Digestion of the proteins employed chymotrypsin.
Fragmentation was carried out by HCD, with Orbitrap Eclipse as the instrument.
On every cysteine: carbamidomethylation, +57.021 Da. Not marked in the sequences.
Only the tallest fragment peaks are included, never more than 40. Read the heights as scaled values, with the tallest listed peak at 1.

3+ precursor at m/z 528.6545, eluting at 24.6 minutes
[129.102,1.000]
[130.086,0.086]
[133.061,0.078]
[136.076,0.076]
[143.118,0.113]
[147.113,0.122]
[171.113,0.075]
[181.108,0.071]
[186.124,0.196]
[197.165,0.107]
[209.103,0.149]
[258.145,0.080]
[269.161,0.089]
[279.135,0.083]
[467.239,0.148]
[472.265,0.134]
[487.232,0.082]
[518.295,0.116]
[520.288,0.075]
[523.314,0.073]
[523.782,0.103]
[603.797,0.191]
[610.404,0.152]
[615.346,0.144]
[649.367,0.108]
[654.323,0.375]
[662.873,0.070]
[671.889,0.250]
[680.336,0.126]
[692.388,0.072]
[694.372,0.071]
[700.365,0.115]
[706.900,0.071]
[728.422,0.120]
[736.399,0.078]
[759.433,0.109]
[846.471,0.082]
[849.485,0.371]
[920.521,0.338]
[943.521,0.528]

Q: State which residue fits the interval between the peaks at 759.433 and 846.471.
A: Gap 87.038: serine (S), residue mass 87.032.

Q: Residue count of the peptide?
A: Length: 16 residues.

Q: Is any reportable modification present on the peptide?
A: Nope.

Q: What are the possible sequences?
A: KIITGKPSGAISGVQK - 0.99

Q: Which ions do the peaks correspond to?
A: 147.113 (y1); 518.295 (y5); 759.433 (y8); 846.471 (y9); 943.521 (y10); 472.265 (y10^2); 615.346 (y13^2); 671.889 (y14^2); 728.422 (y15^2); 129.102 (y1-H2O); 130.086 (y1-NH3); 258.145 (y2-NH3)

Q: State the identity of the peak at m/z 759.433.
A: The peak at m/z 759.433 is assigned to y8, which represents the last 8 residues (GAISGVQK), charge 1+.

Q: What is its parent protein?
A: Serine/threonine-protein kinase TBK1 (TBK1, Q9UHD2), residues 236 to 251.

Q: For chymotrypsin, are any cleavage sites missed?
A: None.